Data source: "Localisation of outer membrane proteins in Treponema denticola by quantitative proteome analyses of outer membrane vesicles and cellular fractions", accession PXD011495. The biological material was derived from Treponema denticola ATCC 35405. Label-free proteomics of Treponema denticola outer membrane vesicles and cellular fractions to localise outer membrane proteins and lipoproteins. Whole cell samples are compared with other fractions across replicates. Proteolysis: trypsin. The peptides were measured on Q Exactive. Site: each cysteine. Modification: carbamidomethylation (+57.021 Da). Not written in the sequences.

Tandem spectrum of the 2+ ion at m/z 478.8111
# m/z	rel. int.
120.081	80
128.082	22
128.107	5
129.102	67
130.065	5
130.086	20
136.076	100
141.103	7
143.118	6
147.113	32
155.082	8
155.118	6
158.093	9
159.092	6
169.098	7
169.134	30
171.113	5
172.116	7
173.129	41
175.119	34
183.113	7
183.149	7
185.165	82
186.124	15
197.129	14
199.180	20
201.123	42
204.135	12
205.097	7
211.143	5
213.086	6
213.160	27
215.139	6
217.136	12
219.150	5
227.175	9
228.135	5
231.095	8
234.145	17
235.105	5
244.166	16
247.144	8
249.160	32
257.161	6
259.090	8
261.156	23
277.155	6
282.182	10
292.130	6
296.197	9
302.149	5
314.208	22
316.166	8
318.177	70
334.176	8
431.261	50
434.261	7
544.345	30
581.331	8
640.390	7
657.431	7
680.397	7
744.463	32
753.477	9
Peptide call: VLSIILGGGK [99%]
Chemical formula: C44H81N11O12 | Theoretical neutral mass: 955.6066 Da | Backbone bonds with an ion: 8 of 9 | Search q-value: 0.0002 | Organism: Treponema denticola | Observed mass: 955.608 Da | Stretches of unproven order: V1-L2
Peaks accounted for: 147.113 is y1, 204.135 is y2, 261.156 is y3, 318.177 is y4, 431.261 is y5, 544.345 is y6, 657.431 is y7, 744.463 is y8, 213.160 is b2, 129.102 is y1-H2O, 130.086 is y1-NH3, 186.124 is y2-H2O, 282.182 is b3-H2O, 185.165 is a2, 228.135 is internal LGG, 296.197 is internal LSI-H2O, 314.208 is internal LSI